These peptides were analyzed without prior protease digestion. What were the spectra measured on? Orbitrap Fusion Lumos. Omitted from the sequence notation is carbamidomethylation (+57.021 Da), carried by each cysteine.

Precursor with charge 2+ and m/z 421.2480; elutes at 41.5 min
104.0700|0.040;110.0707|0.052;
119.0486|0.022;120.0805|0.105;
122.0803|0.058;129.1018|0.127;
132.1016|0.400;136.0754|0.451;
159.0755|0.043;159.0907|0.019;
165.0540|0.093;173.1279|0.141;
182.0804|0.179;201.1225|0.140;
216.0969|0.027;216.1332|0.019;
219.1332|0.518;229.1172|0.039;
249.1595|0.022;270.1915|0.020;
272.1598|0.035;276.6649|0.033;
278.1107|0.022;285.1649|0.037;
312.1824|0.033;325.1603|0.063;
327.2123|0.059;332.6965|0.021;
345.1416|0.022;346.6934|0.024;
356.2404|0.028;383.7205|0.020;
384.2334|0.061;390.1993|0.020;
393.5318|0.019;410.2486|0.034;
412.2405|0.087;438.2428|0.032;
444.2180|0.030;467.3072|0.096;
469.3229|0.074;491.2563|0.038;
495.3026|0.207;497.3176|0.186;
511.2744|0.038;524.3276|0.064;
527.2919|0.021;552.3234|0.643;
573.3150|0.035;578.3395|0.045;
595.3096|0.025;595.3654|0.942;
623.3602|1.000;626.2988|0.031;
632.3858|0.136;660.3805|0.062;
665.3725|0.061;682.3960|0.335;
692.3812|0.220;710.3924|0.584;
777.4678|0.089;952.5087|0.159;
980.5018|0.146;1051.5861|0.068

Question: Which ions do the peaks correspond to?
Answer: 132.10 (y1 +L), 219.13 (y2 +S), 270.19 (b2 +RL), 327.21 (b3 +G), 495.30 (b5 +PA), 552.32 (b6 +G), 276.66 (b6(2+)), 623.36 (b7 +A), 312.18 (b7(2+)), 710.39 (b8 +S), 201.12 (y2-18), 272.16 (y3-18), 692.38 (b8-18), 346.69 (b8-18(2+)), 467.31 (a5), 524.33 (a6), 595.37 (a7), 682.40 (a8), 412.24 (parent-18(2+)), 159.08 (int(AS)), 216.10 (int(GAS))

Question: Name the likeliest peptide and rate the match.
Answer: RLGPAGASL
Confidence in the match: high, 99%

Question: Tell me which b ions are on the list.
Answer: b2, b3, b5, b6, b7 and b8.

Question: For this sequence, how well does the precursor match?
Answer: We calculate m/z 421.2482, so the error is -0.4 ppm.